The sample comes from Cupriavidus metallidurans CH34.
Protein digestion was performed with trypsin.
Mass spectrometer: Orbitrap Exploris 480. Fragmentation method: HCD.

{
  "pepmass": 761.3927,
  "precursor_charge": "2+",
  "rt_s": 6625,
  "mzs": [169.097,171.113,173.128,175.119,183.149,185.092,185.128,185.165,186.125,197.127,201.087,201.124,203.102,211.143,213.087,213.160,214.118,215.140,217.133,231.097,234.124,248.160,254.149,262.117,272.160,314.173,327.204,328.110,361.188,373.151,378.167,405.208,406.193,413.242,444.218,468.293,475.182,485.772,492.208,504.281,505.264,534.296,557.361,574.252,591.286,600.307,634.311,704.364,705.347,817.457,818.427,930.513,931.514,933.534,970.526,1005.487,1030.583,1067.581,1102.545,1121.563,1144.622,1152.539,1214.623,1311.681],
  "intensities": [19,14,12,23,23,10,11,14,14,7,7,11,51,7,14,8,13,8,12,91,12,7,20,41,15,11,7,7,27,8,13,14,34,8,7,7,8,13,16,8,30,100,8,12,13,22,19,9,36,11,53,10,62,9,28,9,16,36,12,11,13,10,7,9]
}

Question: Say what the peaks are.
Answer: 406.193 is y4; 505.264 is y5; 634.311 is y6; 705.347 is y7; 818.427 is y8; 931.514 is y9; 1030.583 is y10; 1144.622 is y11; 231.097 is b2; 378.167 is b3; 492.208 is b4; 591.286 is b5; 704.364 is b6; 817.457 is b7; 213.087 is b2-H2O; 475.182 is b4-NH3; 574.252 is b5-NH3; 203.102 is a2; 185.128 is internal-LA; 185.165 is internal-VI-CO; 186.125 is internal-NV-CO; 201.087 is internal-AE; 213.160 is internal-VI; 214.118 is internal-NV; 314.173 is internal-LAE; 327.204 is internal-NVI; 361.188 is internal-FNV; 413.242 is internal-LAEV

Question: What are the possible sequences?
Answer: TEFNVILAEVGSN[Deamidated]K
Confidence in the match: 0.95

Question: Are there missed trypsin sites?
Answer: No site was missed.